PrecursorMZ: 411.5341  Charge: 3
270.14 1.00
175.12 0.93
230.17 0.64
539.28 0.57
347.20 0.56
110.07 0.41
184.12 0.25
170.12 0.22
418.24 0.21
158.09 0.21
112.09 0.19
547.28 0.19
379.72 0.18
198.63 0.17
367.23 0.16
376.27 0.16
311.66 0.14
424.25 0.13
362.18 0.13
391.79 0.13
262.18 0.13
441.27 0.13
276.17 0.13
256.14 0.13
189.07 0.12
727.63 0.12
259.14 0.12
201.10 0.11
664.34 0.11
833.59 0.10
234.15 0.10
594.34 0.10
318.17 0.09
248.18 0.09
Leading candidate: [TMT6plex]-HGDM[Oxidation]EAATR [almost certain, 99%]
Modified residues: a TMT 6/10/11-plex tag on the N-terminus and oxidation on M4
Monoisotopic mass: 1231.5818 Da
Backbone bonds with an ion: 8 of 8
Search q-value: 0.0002
Species: Chlamydomonas reinhardtii
Peak annotations:
110.07	imm H
112.09	imm R-NH3
158.09	y1-NH3
175.12	y1
184.12	b1^2+
230.17	tag ion
259.14	y2-NH3
270.14	b3^2+
276.17	y2
347.20	y3
367.23	b1
418.24	y4
424.25	b2
539.28	b3
547.28	y5

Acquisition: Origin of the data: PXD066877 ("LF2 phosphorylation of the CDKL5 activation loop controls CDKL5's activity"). The specimen is from Chlamydomonas reinhardtii. Flagella proteins separated by SDS-PAGE, in-gel trypsin digestion, TMT 6-plex labelling, high-pH reversed-phase fractionation (8 fractions) or Fe-NTA phosphopeptide enrichment; nanoLC C18 on Q Exactive Plus or Orbitrap Fusion. Sample conditions: method: TMT 6-plex, Q Exactive Plus. The proteins were cleaved with trypsin. The data were collected using HCD fragmentation.